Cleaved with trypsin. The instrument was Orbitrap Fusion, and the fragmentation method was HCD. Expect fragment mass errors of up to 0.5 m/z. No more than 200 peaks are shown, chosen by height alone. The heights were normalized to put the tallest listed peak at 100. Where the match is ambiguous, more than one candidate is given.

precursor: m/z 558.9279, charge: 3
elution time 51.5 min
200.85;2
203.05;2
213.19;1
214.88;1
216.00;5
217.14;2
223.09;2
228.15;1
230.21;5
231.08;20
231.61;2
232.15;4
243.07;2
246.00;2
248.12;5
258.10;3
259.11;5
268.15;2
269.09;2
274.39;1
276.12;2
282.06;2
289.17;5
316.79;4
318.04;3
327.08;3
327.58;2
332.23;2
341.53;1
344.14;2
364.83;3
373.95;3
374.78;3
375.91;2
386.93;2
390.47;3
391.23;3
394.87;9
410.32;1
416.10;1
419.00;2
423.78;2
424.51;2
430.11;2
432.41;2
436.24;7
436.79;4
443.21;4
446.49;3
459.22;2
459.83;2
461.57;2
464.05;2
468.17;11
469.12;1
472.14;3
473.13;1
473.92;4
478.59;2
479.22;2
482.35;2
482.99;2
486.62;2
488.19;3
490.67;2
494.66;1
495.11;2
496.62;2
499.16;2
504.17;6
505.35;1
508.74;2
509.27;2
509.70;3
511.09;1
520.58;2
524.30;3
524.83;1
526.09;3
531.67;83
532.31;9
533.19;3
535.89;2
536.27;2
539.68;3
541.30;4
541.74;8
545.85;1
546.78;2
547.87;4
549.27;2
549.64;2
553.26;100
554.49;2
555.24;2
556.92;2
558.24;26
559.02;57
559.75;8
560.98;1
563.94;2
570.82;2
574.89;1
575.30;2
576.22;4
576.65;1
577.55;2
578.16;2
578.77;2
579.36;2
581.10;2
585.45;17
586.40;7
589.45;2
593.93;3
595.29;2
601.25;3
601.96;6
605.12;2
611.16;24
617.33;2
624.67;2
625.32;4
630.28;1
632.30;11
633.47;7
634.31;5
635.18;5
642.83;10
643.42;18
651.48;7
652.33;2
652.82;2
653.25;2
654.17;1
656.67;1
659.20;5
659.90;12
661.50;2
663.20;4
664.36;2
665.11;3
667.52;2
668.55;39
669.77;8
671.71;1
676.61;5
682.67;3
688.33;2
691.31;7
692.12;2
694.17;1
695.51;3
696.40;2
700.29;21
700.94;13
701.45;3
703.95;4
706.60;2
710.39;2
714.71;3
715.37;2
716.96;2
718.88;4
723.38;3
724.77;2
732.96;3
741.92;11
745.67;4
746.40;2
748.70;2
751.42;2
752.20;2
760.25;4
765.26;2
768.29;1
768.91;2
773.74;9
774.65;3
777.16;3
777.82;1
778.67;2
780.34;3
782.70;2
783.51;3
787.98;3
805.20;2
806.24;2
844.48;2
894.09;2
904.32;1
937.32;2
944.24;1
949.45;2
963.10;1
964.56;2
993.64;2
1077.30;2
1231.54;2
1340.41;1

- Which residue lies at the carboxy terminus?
  Arginine, R.

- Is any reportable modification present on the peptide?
  Yes, list oxidation on M7.

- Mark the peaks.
  289.17 [y3 +GGR] | 436.24 [y4 +F] | 632.30 [y6 +PV] | 394.87 [y7++ +R] | 468.17 [y8++ +M[Oxidation]] | 585.45 [y10++ +SF] | 642.83 [y11++ +D] | 700.29 [y12++ +D] | 773.74 [y13++ +F] | 276.12 [b2 +QF] | 611.16 [b10-H2O++] | 741.92 [b13-H2O++] | 248.12 [a2] | 553.26 [prec-H2O+++]

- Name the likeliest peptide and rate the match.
  QFDDSFM[Oxidation]RPVFGGR
Probability: 0.99
Also possible: none in contention